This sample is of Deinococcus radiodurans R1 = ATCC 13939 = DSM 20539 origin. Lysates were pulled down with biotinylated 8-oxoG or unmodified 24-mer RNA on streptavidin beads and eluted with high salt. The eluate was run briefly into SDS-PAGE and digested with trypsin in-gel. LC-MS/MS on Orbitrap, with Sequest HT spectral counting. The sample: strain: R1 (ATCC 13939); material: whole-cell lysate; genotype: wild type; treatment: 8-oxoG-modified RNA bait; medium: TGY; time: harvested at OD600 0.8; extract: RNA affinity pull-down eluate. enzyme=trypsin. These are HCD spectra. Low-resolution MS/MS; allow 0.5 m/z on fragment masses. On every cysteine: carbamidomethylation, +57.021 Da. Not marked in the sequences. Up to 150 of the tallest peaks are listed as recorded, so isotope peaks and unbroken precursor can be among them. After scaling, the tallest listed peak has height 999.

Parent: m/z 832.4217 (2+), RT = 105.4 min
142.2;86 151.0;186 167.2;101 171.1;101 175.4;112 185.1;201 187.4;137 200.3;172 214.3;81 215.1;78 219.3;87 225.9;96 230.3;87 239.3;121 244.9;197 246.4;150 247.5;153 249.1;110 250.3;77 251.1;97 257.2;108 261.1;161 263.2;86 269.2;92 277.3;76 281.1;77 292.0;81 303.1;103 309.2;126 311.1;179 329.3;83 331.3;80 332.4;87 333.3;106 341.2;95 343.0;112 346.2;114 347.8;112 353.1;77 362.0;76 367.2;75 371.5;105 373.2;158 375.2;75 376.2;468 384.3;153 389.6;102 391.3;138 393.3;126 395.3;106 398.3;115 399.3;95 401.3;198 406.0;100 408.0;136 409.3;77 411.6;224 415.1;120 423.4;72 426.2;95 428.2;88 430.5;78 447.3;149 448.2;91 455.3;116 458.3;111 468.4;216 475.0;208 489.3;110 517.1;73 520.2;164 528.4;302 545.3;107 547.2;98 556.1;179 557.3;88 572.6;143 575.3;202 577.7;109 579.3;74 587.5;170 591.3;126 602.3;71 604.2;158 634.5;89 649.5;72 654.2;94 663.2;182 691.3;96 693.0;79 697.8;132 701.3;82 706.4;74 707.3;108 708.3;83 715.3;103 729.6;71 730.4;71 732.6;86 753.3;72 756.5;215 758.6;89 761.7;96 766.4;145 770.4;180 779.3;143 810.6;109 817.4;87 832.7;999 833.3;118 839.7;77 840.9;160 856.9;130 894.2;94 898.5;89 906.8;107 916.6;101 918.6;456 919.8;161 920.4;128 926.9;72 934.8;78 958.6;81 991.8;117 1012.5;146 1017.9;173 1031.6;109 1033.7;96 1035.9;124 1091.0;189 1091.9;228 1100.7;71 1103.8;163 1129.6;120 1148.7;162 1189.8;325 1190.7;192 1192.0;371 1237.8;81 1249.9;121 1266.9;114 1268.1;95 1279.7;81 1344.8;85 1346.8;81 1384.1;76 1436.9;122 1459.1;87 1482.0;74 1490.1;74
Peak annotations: 175.4 (y1+ +R) | 246.4 (y2+ +A) | 393.3 (y3+ +F) | 411.6 (y7++) | 918.6 (y8+ +P) | 1033.7 (y9+ +D) | 1189.8 (y11+ +VG) | 376.2 (b3+ +LDF) | 919.8 (y8+ isotope) | 1190.7 (y11+ isotope)
Peptide call: LDFVVGDPEDAIFAR - 99%
Modified residues: none
Monoisotopic mass: 1662.8253 Da
Bond coverage: 8 of 14
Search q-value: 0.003
Source protein: SsuA/THI5-like domain-containing protein (DR_0268, Q9RXP2)
Protein's organism: Deinococcus radiodurans
Order taken from the database: L1-F3, V5-G6, E9-I12